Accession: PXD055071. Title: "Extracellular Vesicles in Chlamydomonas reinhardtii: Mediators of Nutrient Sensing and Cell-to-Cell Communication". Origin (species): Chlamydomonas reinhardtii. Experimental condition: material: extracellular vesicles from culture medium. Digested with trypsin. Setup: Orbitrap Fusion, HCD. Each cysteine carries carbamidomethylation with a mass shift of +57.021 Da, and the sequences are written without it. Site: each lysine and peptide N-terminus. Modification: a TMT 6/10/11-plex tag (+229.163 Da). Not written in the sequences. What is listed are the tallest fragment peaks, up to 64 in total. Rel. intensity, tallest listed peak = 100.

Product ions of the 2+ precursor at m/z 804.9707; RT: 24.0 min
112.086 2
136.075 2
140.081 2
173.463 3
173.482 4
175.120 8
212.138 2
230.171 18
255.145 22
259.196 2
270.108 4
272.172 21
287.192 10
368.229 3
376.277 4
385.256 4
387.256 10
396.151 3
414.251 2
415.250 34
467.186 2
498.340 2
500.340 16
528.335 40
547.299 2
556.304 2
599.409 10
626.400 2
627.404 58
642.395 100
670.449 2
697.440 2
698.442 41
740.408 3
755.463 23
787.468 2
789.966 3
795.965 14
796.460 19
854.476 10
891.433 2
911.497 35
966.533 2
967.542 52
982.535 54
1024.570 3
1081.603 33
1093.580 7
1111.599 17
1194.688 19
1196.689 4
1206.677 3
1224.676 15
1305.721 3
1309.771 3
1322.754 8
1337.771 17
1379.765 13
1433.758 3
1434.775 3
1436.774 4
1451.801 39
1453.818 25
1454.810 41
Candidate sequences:
  GQLVAGPDGSLLPR (secure, 99%)
Calculated monoisotopic mass: 1607.9198 Da | Mass error: +4.4 ppm | Share of listed intensity explained: 81% | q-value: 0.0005 | Source protein: Ferroxidase-like protein (FOX1, Q8LL91) | Organism: Chlamydomonas reinhardtii
Assignments:
imm R-NH3 112.086
y1 175.120
tag ion 230.171
y2-NH3 255.145
a1 259.196
int(GPD) 270.108
y2 272.172
b1 287.192
y3-NH3 368.229
y3 385.256
a2 387.256
b2 415.250
y4 498.340
a3 500.340
b3 528.335
a4 599.409
b4 627.404
y6 642.395
a5 670.449
b5 698.442
b6 755.463
precursor-H2O^2+ 795.965
precursor-NH3^2+ 796.460
y8 854.476
y9 911.497
b8 967.542
y10 982.535
b9 1024.570
y11 1081.603
b10-H2O 1093.580
b10 1111.599
y12 1194.688
a11 1196.689
b11-H2O 1206.677
b11 1224.676
y13-NH3 1305.721
a12 1309.771
y13 1322.754
b12 1337.771